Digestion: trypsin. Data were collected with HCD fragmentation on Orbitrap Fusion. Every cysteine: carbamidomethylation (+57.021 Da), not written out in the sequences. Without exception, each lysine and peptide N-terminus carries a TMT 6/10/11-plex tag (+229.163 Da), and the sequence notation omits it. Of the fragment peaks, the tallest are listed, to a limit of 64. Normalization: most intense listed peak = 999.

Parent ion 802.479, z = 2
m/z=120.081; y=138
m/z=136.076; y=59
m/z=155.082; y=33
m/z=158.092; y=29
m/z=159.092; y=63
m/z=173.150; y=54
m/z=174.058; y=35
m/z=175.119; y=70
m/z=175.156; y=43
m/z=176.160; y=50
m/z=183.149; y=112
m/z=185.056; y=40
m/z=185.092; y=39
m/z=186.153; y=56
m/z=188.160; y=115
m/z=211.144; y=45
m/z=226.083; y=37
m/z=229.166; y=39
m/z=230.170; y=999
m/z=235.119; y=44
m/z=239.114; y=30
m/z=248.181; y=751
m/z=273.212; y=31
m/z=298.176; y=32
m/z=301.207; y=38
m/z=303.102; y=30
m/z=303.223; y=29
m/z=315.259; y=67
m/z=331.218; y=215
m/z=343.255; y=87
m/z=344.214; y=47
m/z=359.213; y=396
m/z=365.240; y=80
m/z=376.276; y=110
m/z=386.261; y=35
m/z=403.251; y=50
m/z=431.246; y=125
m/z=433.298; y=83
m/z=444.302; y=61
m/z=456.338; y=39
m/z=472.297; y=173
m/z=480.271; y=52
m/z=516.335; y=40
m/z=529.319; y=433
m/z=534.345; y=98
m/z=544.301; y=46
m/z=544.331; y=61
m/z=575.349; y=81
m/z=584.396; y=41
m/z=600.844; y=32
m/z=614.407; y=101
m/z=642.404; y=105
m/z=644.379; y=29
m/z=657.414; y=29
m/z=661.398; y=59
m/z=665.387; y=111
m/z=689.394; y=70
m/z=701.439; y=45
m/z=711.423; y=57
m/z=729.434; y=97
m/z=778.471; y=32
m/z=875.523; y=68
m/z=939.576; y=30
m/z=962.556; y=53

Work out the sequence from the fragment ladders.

The precursor m/z of 802.479 at charge 2+ translates to a neutral mass of 1602.943 Da.

From the C-terminus, the y series, with water plus one proton (19.018) as its origin:
y1 376.276: +357.258 = K(+229.16)
y2 433.298: +57.022 = G
y3 534.345: +101.047 = T
y4 665.387: +131.042 = M
y5 778.471: +113.084 = L/I
y6 875.523: +97.052 = P
y7 962.556: +87.033 = S
What remains between the final y ion and the whole peptide (MH+)? 641.39 = a gap (residues unknown)

b series | from N-terminus | start H+ (1.007):
b1 359.213: +358.206 = E with the terminal +229.16
b2 472.297: +113.084 = L/I
b3 529.319: +57.022 = G
b4 642.404: +113.085 = L/I
b5 729.434: +87.030 = S
b7 939.576: +210.142 = a gap consistent with L/I + P

Peptide matched to the spectrum: ELGISPIMTGK, computed mass 1602.942 Da. Note that the steps do not separate L from I.

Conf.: firm
Ion assignments: {"intact tag": 230.170, "int(ISP)": 298.176, "a1+": 331.218, "b1+": 359.213, "y1+": 376.276, "y2+": 433.298, "a2+": 444.302, "b2+": 472.297, "y3-H2O+": 516.335, "b3+": 529.319, "y3+": 534.345, "a4+": 614.407, "b4+": 642.404, "y4+": 665.387, "a5+": 701.439, "b5-H2O+": 711.423, "b5+": 729.434, "y5+": 778.471, "y6+": 875.523, "b7+": 939.576, "y7+": 962.556}